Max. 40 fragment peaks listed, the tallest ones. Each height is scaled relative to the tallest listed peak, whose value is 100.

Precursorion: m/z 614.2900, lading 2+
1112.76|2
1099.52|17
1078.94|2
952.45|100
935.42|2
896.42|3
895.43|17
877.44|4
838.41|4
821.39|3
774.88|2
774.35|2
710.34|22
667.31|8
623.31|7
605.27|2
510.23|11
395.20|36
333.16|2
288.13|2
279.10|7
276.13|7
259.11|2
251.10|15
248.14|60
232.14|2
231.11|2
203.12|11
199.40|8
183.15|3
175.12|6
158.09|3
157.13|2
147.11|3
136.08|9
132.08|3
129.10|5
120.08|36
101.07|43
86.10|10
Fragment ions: 175.12 y1+ | 232.14 y2+ | 395.20 y3+ | 510.23 y4+ | 623.31 y5+ | 710.34 y6+ | 838.41 y7+ | 895.43 y8+ | 952.45 y9+ | 1099.52 y10+ | 276.13 b2+ | 333.16 b3+ | 605.27 b6+ | 158.09 y1-NH3+ | 935.42 y9-NH3+ | 101.07 a1+ | 248.14 a2+ | 251.10 internal-DY-CO | 279.10 internal-DY | 86.10 Imm-L/I | 120.08 Imm-F | 136.08 Imm-Y
Ranking:
1. (cam)-AFGGQSIDYGR	0.85
Mods: carbamidomethylation on the N-terminus
Calculated mass: 1226.5680 Da
Error: -2.1 ppm
Intensity explained: 86%
Bonds covered: 10 of 10
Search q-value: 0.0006
From protein: Succinate dehydrogenase [ubiquinone] flavoprotein subunit, mitochondrial (G4LY63)
Protein's organism: Schistosoma mansoni
Order taken from the database: none

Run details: Organism: Schistosoma mansoni. Conditions of this sample: material: esophageal fragment of adult worm; time: adult, 45 days after mouse infection. The enzyme used for digestion was trypsin. These spectra were measured on Q Exactive HF.